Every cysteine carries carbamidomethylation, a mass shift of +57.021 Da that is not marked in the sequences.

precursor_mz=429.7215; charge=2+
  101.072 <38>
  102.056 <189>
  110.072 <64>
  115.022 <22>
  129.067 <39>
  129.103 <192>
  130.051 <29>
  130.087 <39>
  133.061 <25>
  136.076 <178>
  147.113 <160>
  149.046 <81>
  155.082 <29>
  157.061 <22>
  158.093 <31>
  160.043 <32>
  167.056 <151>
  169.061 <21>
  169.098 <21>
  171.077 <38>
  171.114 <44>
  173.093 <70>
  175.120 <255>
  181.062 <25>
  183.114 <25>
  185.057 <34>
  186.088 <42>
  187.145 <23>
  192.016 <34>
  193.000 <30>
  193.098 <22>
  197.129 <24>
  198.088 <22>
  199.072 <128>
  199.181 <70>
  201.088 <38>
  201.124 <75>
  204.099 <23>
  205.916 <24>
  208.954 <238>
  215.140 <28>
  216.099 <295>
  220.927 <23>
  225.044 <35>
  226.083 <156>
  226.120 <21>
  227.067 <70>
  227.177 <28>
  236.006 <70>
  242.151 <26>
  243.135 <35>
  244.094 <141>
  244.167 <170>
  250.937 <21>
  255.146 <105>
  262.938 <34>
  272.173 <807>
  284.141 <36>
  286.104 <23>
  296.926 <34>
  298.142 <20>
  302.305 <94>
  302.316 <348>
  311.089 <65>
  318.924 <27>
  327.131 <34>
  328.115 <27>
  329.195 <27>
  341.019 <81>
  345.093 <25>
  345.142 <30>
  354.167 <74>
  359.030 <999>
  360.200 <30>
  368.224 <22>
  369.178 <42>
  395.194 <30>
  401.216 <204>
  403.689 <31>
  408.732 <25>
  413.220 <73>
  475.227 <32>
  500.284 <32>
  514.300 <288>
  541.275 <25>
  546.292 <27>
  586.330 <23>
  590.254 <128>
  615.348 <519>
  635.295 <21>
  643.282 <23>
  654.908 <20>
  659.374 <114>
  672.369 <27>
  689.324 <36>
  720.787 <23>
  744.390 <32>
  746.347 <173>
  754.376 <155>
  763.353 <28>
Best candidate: NETLEPR
Confidence in the match: 99%
PTMs: none
Elemental formula: C35H59N11O14
Monoisotopic mass: 857.4243 Da
Precursor mass error: +4.8 ppm
Explained intensity: 36%
Bonds covered: 6 of 6
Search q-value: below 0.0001
Protein's organism: Bos taurus
Measured neutral mass: 857.428 Da
Annotated peaks:
ion	m/z
y1	175.120
y2	272.173
y3	401.216
y4	514.300
y5	615.348
y6	744.390
b2	244.094
b3	345.142
y1-NH3	158.093
y2-NH3	255.146
b2-H2O	226.083
b2-NH3	227.067
b3-H2O	327.131
b3-NH3	328.115
a2	216.099
imm. E	102.056

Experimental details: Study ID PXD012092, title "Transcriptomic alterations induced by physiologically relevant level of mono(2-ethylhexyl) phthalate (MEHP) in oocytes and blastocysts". Origin (species): Bos taurus. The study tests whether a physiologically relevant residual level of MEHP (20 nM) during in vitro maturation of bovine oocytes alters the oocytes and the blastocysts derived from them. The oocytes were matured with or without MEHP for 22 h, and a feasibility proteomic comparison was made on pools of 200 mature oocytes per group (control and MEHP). Proteins were subjected to digestion with trypsin. Analysis was carried out on Q Exactive.